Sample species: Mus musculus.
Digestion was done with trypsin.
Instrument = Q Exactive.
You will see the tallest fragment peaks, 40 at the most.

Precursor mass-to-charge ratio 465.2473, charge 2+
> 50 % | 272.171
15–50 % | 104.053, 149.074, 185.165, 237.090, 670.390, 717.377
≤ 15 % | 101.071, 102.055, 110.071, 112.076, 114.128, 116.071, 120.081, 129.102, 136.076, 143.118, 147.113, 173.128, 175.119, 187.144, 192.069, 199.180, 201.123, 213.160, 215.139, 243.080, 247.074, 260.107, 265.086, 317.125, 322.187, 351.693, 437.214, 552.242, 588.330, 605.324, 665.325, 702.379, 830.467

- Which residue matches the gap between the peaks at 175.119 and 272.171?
  gap=97.052; residue=proline (P); residue mass=97.053

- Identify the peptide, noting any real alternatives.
  * MQGILDPR (90%)

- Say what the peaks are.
  Q immonium: 101.071
M immonium: 104.053
y1: 175.119
b2-NH3: 243.080
b2: 260.107
y2: 272.171
b3: 317.125
y6: 670.390

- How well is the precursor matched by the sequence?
  Theory gives m/z 465.2473; the error is then 0.0 ppm.

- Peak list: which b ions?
  b2 and b3.

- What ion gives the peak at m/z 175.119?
  m/z 175.119 is assigned as y1, that is, the last residue (R), charge 1+.